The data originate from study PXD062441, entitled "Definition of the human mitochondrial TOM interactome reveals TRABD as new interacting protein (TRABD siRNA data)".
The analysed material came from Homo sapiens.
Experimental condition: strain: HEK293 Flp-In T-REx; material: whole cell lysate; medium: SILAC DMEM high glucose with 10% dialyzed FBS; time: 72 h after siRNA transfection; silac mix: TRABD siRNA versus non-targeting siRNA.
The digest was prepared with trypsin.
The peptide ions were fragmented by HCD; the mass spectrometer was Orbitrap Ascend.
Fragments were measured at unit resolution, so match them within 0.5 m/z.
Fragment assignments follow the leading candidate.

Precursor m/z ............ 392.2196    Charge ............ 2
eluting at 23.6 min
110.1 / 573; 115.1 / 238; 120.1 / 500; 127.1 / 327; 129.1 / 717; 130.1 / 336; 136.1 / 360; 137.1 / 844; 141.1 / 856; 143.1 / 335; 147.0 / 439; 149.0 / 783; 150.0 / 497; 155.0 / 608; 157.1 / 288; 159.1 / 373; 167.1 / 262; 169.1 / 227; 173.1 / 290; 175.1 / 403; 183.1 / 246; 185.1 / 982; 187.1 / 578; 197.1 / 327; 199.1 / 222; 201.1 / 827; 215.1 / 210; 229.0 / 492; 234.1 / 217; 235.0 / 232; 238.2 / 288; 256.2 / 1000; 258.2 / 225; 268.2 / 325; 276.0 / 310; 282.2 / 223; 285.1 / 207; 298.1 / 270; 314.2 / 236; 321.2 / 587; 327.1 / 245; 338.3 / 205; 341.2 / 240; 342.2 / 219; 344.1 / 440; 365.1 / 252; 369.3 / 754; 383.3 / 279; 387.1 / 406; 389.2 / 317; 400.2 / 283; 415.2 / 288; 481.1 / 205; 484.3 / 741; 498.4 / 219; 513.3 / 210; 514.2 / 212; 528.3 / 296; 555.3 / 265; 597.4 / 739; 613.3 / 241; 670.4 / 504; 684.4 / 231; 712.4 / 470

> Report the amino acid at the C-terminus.
Residue: lysine (K).

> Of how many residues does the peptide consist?
7 amino acid residues.

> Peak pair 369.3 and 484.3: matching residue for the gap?
The separation is 115.0, consistent with aspartate (D) at residue mass 115.0.

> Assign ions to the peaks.
155.0 = y1 +K[+8.0142], 256.2 = y2 +T, 369.3 = y3 +L, 484.3 = y4 +D, 597.4 = y5 +I, 712.4 = y6 +D, 187.1 = b2 +AD, 415.2 = b4 +ID, 528.3 = b5 +L, 137.1 = y1-18, 238.2 = y2-18, 169.1 = b2-18, 282.2 = b3-18, 159.1 = a2, 383.3 = precursor-18(2+)

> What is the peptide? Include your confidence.
1. ADIDLTK[+8.0142], 98%

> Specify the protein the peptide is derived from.
Small ribosomal subunit protein uS13 (RPS18, P62269), residues 48 to 54; the same sequence is also encoded elsewhere (other genes: 1).

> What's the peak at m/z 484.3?
Identity of m/z 484.3: y4 - the last 4 residues (DLTK), charge 1+.

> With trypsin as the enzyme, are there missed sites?
It has none.

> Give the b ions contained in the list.
b2, b4 and b5.